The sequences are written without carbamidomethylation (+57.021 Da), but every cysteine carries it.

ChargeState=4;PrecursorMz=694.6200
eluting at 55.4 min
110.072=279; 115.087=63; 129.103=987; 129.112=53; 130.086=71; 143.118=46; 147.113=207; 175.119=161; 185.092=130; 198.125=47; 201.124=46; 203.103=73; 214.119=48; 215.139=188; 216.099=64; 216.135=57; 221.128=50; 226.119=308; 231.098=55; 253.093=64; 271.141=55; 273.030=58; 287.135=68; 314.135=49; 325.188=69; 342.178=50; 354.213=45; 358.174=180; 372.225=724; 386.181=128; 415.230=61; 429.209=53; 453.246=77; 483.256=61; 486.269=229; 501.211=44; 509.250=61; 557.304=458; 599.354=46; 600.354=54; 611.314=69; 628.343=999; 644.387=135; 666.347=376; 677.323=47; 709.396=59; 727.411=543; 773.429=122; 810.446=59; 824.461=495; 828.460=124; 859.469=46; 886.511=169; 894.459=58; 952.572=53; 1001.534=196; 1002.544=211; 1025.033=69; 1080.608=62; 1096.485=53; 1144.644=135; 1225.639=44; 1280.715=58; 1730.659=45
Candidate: KSGAAAAAVTTETAQHAQGAKPQVQPQK selected as M+1
Confidence: probable
PTMs: none
Molecular formula: C117H196N38O40
Backbone bonds with an ion: 12 of 27
Protein match: Ferrochelatase, mitochondrial (FECH, P22830)
Position in protein: 37-64
Organism: Homo sapiens
Labelled peaks: 147.113 is y1; 372.225 is y3; 599.354 is y5; 824.461 is y7; 1080.608 is y10; 216.135 is b2; 415.230 is b5; 486.269 is b6; 557.304 is b7; 628.343 is b8; 727.411 is b9; 828.460 is b10; 129.103 is y1-H2O; 130.086 is y1-NH3; 354.213 is y3-H2O; 483.256 is y4-NH3; 198.125 is b2-H2O; 611.314 is b8-NH3; 709.396 is b9-H2O; 810.446 is b10-H2O; 185.092 is internal-TT-H2O; 201.124 is internal-VT; 203.103 is internal-TT; 214.119 is internal-AAA; 216.099 is internal-SGA; 226.119 is internal-PQ; 231.098 is internal-TE; 271.141 is internal-GAAA; 287.135 is internal-SGAA; 325.188 is internal-PQV; 453.246 is internal-PQVQ; 110.072 is imm H; 600.354 is y5 13C

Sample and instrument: Sampled organism(s): Homo sapiens. Recorded for this sample: strain: HEK293T; material: cells; method: Q Exactive, data-dependent MS/MS. Tandem mass spectra were obtained by HCD.